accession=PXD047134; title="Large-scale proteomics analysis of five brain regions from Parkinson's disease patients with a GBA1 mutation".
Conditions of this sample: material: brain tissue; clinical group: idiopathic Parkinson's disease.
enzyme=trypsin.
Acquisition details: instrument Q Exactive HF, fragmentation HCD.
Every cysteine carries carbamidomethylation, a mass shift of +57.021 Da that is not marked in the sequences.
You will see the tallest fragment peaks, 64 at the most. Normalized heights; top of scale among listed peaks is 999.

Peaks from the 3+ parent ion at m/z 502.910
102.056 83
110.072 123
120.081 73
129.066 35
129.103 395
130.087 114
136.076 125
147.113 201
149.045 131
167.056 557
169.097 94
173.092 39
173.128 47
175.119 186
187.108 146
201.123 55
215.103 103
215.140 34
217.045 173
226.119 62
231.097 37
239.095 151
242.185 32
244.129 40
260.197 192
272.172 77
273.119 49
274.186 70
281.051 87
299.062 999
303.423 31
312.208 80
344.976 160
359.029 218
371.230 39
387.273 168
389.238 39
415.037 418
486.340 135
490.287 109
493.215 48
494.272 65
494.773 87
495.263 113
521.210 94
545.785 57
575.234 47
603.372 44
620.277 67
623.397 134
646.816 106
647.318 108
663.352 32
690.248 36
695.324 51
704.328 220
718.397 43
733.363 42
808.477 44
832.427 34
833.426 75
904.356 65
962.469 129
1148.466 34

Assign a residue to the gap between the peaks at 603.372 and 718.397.
The two peaks differ by 115.025; this matches aspartate (D), residue mass 115.027.

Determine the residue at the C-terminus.
Lysine, written K.

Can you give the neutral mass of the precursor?
(m/z − 1.00728) × 3 = 1505.708 Da.

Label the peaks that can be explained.
- Imm-E, 102.06
- y1-H2O, 129.10
- y1-NH3, 130.09
- y1, 147.11
- a2, 187.11
- b2, 215.10
- y2-H2O, 242.19
- y2, 260.20
- y3-H2O, 371.23
- y3, 389.24
- y4, 490.29
- y9++, 545.79
- y5, 603.37
- y11++, 646.82
- y11++ isotope, 647.32
- y12-H2O++, 695.32
- y12++, 704.33
- y6, 718.40
- y7, 833.43
- b8, 904.36
- y8, 962.47

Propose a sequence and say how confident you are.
{"VDSDKEDDITELK": "firm, 99%"}

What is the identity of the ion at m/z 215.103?
The ion at m/z 215.103 is b2, corresponding to the first 2 residues (VD), charge 1+.

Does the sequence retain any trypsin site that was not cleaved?
Missed after K5; count 1.